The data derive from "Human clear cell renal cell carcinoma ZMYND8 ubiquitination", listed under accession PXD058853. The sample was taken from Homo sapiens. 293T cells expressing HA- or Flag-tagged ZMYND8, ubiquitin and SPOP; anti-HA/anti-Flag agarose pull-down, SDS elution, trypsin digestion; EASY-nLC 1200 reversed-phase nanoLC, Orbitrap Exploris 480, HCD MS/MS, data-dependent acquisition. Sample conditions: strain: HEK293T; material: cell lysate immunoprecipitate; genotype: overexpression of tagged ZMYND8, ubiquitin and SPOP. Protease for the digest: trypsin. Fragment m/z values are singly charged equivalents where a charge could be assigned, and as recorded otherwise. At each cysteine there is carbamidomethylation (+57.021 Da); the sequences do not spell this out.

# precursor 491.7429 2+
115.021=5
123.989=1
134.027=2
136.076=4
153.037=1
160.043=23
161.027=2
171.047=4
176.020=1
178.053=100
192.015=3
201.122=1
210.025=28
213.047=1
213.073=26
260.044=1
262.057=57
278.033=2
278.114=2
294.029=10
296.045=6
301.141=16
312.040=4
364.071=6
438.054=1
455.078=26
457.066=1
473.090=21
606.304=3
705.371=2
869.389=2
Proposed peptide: YNVTGCLR
Reliability: uncertain
Neutral mass: 981.471 Da
Peak assignments: immonium Y (136.076), b2 (278.114), y5 (606.304), y6 (705.371)